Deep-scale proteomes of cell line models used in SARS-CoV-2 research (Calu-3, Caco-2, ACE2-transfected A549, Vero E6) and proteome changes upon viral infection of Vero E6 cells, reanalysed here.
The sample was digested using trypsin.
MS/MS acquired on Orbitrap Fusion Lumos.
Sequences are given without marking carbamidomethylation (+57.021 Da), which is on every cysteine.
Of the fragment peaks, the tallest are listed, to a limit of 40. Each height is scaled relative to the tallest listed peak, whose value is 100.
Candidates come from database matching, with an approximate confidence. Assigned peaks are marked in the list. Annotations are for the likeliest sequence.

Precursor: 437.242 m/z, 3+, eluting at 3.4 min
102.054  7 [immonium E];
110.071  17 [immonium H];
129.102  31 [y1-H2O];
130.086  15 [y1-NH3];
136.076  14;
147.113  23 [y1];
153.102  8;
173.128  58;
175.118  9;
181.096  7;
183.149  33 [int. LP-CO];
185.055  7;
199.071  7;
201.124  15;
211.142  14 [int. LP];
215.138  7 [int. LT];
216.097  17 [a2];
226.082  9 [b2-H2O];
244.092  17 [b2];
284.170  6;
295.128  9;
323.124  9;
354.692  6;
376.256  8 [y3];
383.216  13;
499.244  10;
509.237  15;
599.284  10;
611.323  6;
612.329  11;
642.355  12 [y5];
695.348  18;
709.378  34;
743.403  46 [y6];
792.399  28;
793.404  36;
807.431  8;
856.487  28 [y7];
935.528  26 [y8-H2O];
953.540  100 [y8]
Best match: NELPLTHETKK, 99%
Elemental formula: C57H96N16O19 | Calculated mass: 1308.7038 Da | Backbone bonds with an ion: 7 of 10 | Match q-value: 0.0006 | Observed mass: 1308.704 Da | Stretches of unproven order: N1-E2, H7-E8, T9-K10